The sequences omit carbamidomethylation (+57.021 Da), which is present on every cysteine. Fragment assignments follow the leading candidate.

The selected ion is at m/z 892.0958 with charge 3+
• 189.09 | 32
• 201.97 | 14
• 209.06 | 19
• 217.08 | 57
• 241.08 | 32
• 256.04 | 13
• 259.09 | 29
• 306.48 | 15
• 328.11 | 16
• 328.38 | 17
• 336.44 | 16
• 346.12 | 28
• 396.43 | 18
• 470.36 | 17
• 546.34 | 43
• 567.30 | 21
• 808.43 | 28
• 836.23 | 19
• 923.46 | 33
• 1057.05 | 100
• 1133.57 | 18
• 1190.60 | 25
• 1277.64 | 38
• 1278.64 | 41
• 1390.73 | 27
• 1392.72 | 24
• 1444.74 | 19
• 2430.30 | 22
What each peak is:
546.34: y5
808.43: y7
923.46: y8
567.30: y10^2+
1190.60: y11
1277.64: y12
1390.73: y13
1057.05: y20^2+
217.08: b2
346.12: b3
328.11: b3-18
189.09: a2
241.08: int. EE-18
259.09: int. EE
1278.64: y12 M+1
Candidate: SEEESPPNTDVVLSGPIDFDAATKR (prob. 90%)
Modified residues: none
Chemical formula: C114H180N30O44
Calculated mass: 2673.2770 Da
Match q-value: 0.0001
Species: Nitrospira moscoviensis
Precursor neutral mass: 2673.266 Da
Order taken from the database: S1-E2, E4-S5, P6-V12, P16-I17, F19-D20, A21-R25

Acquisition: Organism(s): Nitrospira moscoviensis. Sample details: run type: fraction series; strain: M-1; genome: NZ_CP011801.1; material: cells; medium: NOB mineral salts medium with nitrite; setting: membrane bioreactor, steady state; extract: soluble protein fraction, high pH reversed-phase fractionated; fraction: high pH fraction 4. The proteins had been digested by trypsin. For these measurements the instrument was Q Exactive.